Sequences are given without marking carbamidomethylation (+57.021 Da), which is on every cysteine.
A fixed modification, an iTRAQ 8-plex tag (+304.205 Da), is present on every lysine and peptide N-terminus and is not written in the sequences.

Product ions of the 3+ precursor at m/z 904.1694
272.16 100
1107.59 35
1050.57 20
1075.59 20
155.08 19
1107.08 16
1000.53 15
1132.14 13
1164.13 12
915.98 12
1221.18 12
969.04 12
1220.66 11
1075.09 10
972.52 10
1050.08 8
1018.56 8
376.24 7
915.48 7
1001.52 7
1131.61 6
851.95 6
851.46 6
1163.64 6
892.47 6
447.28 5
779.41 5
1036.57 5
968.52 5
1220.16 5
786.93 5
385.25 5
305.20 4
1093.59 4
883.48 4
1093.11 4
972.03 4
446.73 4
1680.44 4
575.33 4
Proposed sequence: AAQM(+15.99)GILALM(+15.99)VHEQLGVNILPGV
Match probability: 99%
Modifications: oxidation on M4 and oxidation on M10; Chemical formula: C113[13C]7H204N31[15N]O34S2; Calculated mass: 2709.4864 Da; Precursor mass error: -0.0 ppm; Explained intensity: 54%; Backbone bonds with an ion: 13 of 22; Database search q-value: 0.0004; Neutral mass: 2709.486 Da; Stretches of unproven order: Q3-G5, L7-H12, P21-V23
Ions assigned:
272.16	y(3)
385.25	y(4)
376.24	b(1)
447.28	b(2)
779.41	b(5)
892.47	b(6)
786.93	b(12) 2+
851.46	b(13) 2+
915.48	b(14) 2+
972.03	b(15) 2+
1000.53	b(16) 2+
1050.08	b(17) 2+
1107.08	b(18) 2+
1163.64	b(19) 2+
1220.16	b(20) 2+
155.08	PG internal
915.98	b(14) 2+ M+1
1220.66	b(20) 2+ M+1

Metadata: This one is from Phaeodactylum tricornutum. Sample conditions: material: cells. Proteins were digested with trypsin. The mass spectrometer used for acquisition was LTQ Orbitrap Velos.